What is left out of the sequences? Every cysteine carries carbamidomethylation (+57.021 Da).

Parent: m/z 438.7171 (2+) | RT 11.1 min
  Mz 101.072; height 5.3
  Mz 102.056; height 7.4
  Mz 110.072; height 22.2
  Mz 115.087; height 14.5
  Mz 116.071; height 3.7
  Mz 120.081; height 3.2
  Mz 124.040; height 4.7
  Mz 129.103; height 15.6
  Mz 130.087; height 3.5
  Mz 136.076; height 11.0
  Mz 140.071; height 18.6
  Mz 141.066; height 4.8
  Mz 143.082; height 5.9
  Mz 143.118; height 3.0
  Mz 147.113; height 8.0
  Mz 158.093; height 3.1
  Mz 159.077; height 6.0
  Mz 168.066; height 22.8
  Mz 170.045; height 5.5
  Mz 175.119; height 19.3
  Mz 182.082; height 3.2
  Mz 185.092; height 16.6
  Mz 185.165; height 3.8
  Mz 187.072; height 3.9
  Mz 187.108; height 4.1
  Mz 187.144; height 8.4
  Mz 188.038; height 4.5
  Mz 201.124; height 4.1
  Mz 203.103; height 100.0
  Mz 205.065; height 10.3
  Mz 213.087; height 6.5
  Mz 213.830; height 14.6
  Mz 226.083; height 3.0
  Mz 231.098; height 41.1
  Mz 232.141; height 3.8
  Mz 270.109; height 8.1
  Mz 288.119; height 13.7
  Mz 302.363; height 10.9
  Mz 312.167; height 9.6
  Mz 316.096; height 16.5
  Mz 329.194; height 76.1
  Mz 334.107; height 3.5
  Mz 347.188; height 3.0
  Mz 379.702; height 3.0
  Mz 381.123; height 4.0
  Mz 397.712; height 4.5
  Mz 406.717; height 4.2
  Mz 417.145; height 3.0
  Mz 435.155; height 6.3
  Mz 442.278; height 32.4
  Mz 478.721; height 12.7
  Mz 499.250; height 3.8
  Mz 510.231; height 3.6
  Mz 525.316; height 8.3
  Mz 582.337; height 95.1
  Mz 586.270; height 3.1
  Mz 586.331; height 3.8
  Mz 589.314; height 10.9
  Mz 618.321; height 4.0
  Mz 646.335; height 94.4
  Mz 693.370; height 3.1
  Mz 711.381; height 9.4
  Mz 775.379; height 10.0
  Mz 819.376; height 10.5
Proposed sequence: TEGM[+15.9949]LPGR
Estimated probability: 0.99
Mods: oxidation on M4
Molecular formula: C35H61N11O13S
Explained intensity: 68%
Protein: Spermidine/putrescine import ATP-binding protein PotA (potA, Q5ZWE4)
Observed mass: 875.420 Da
Order not fixed by the main ion series: none
Peaks accounted for: 102.056 = E immonium; 158.093 = y1-NH3+; 159.077 = int EG-CO; 175.119 = y1+; 187.072 = int EG; 203.103 = a2+; 205.065 = int GM[+15.9949]; 213.087 = b2-H2O+; 231.098 = b2+; 232.141 = y2+; 270.109 = b3-H2O+; 288.119 = b3+; 312.167 = y3-NH3+; 316.096 = int EGM[+15.9949]-H2O; 329.194 = y3+; 334.107 = int EGM[+15.9949]; 406.717 = prec-CH4SO++; 417.145 = b4-H2O+; 435.155 = b4+; 442.278 = y4+; 525.316 = y5-CH4SO+; 582.337 = y6-CH4SO+; 589.314 = y5+; 646.335 = y6+; 711.381 = y7-CH4SO+; 775.379 = y7+

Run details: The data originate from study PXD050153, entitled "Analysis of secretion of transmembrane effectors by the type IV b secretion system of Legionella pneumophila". The sample was prepared from Legionella pneumophila. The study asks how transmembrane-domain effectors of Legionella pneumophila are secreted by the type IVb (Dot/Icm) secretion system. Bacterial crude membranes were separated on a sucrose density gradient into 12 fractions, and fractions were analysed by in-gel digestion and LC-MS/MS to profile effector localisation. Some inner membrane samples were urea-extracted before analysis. Proteins were subjected to digestion with trypsin. Instrument: Q Exactive; fragmentation: HCD.